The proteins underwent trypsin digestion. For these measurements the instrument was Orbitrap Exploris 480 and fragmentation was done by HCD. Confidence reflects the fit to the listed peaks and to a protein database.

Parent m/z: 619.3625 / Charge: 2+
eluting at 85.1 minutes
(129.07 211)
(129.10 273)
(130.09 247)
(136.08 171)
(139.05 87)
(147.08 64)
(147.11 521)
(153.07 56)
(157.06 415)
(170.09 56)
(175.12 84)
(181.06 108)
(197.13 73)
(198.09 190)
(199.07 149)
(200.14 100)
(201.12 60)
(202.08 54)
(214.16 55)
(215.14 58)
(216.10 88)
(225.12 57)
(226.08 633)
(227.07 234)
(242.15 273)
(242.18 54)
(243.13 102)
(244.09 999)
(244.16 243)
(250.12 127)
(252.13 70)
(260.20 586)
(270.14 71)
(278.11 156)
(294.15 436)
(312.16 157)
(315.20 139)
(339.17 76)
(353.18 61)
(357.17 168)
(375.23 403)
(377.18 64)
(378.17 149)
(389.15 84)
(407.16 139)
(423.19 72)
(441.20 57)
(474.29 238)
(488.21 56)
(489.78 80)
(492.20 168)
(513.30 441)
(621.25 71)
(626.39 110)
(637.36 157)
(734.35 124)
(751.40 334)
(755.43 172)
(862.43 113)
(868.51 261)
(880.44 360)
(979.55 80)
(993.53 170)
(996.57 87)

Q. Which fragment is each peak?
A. 147.11 y1 +K, 244.16 y2 +P, 315.20 y3 +A, 513.30 y5 +PT, 626.39 y6 +I, 755.43 y7 +E, 868.51 y8 +L, 996.57 y9 +Q, 129.07 b2 +GA, 242.15 b3 +I, 129.10 y1-H2O, 130.09 y1-NH3, 979.55 y9-NH3, 489.78 y9-H2O(2+), 353.18 b4-NH3, 214.16 a3, 252.13 PTA-H2O internal, 270.14 PTA internal

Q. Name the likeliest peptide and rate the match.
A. {"GAIQLEIPTAPK": "secure"}